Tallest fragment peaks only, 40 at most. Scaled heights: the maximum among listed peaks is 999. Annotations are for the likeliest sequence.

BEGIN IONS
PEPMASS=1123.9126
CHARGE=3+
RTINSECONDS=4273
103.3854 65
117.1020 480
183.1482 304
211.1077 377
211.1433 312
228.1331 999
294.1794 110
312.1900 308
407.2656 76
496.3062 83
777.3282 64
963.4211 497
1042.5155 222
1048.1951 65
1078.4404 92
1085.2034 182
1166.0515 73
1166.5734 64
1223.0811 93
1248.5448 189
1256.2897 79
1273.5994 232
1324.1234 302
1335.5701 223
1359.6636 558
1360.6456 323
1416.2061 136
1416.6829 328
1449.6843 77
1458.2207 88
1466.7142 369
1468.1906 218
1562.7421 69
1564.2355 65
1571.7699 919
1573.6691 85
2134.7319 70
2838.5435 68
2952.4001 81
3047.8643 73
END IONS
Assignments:
777.3282 → y7
963.4211 → y8 +W
1078.4404 → y9 +D
1248.5448 → y11 +GL
1335.5701 → y12 +S
1166.0515 → y21^2
1223.0811 → y22^2 +N
1273.5994 → y23^2 +T
1324.1234 → y24^2 +T
1359.6636 → y25^2 +A
1416.2061 → y26^2 +L
1466.7142 → y27^2 +T
1571.7699 → y29^2 +PL
1048.1951 → y29^3
228.1331 → b2 +VQ
1458.2207 → y27-NH3^2
211.1077 → b2-NH3
183.1482 → int. PL-CO
211.1433 → int. PL
294.1794 → int. PLT-H2O
312.1900 → int. PLT
496.3062 → int. PLTLA
Ranking:
1. VQPLTLATTNVRPGTVC[Carbamidomethyl]LLSGLDWSQENSGR, probability 90%
Modifications: carbamidomethylation on C17; Monoisotopic mass: 3368.7147 Da; Error: +0.4 ppm; Intensity explained: 71%; Bond coverage: 13 of 30; Observed mass: 3368.716 Da

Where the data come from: Sample from Homo sapiens. Sample details: material: ejaculated spermatozoa. Digested with trypsin. Precursor fragmentation: HCD.